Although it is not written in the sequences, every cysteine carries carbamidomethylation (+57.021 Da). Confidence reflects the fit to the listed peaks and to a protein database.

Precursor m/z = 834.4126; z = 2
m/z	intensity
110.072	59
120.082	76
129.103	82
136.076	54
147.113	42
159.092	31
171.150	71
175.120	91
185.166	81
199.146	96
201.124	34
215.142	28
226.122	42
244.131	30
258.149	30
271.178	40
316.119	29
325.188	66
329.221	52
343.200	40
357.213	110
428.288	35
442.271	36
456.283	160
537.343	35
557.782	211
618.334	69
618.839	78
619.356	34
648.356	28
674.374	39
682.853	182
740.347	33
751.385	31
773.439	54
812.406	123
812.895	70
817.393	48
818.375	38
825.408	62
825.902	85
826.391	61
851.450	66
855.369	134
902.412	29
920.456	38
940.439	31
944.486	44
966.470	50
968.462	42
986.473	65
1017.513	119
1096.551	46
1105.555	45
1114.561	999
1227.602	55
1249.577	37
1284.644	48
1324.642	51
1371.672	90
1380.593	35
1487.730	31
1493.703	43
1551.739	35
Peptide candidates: {"TSDELRDTMSLMIR": "high"}
PTMs: none
Elemental formula: C67H118N20O25S2
Precursor error: +5.3 ppm
Matched intensity: 19%
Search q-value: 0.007
Source protein: General transcription factor 3C polypeptide 5 (GTF3C5, Q9Y5Q8)
Location: 443-456
Organism: Homo sapiens
Measured neutral mass: 1666.811 Da
Residues the ladder does not order: T1-D3, L5-R6, T8-M9, S10-L11
Interpreted peaks:
y(1) 175.120
y(2)-NH3 271.178
y(10)²⁺ 618.334
y(10)²⁺ 13C 618.839
y(5) 619.356
y(11)²⁺ 682.853
parent-H2O²⁺ 825.408
parent-NH3²⁺ 825.902
y(7) 851.450
y(8) 966.470
y(9)-NH3 1105.555
b(11) 1249.577
b(12) 1380.593
b(13) 1493.703

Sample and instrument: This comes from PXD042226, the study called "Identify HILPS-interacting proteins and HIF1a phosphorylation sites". Derived from Homo sapiens. The sample: material: RNA pull-down eluate; treatment: bait: biotinylated sense HILPS RNA. The proteins underwent trypsin digestion. Fragmentation: HCD; instrument: Q Exactive.